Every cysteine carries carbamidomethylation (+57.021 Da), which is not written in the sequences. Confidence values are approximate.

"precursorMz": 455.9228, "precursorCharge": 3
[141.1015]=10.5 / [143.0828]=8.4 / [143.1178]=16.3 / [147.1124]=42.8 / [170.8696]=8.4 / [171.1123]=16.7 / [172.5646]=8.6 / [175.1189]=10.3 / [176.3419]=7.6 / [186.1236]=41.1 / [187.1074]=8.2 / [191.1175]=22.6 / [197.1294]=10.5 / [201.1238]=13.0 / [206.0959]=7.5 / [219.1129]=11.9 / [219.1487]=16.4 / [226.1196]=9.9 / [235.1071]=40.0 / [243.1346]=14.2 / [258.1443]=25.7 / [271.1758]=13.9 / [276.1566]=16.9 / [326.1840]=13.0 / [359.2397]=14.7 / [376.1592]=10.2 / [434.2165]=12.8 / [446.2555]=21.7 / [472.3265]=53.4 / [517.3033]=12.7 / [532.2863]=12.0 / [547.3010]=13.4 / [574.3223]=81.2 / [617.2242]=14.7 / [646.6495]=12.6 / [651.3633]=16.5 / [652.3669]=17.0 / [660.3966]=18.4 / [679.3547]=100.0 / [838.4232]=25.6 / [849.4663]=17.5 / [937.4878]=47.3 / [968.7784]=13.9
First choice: FVRFELGAGIEK (high)
Formula: C64H100N16O17
Precursor error: +1.0 ppm
Order taken from the database: F1-E5, G9-I10
Peak identities:
147.1124  y1
276.1566  y2
446.2555  y4
517.3033  y5
574.3223  y6
679.3547  b5
849.4663  b7
258.1443  y2-H2O
219.1487  a2
651.3633  a5
532.2863  int. VRFE

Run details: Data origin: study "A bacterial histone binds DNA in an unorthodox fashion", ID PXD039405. Experimental condition: organism: Bdellovibrio bacteriovorus; material: cells; extract: whole cell extract; method: Q Exactive, HCD, 120 min gradient. Proteolysis was carried out with trypsin. Method used for fragmentation: HCD.